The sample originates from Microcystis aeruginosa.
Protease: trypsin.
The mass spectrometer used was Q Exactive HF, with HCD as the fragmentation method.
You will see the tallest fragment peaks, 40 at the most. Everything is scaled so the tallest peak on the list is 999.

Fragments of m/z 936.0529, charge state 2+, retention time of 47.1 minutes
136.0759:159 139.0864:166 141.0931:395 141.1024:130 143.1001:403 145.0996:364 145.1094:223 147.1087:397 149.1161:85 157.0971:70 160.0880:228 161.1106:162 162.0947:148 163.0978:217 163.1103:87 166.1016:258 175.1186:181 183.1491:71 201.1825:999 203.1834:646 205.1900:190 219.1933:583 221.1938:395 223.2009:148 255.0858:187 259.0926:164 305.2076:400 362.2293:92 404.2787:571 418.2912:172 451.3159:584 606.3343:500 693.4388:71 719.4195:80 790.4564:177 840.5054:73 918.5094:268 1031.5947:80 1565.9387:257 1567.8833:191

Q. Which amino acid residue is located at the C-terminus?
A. Lysine (K).

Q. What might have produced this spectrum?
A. [+304.2054]-VSDIAQLFLEK[+304.2054]
Estimated confidence: near certain

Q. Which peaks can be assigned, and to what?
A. 305.2076 whole tag | 404.2787 b(1) | 451.3159 y(1) | 606.3343 b(3) | 693.4388 y(3) | 719.4195 b(4) | 790.4564 b(5) | 840.5054 y(4) | 918.5094 b(6) | 1031.5947 b(7)

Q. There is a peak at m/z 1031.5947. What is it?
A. The peak at m/z 1031.5947 belongs to b(7), i.e. the first 7 residues (VSDIAQL), charge 1+.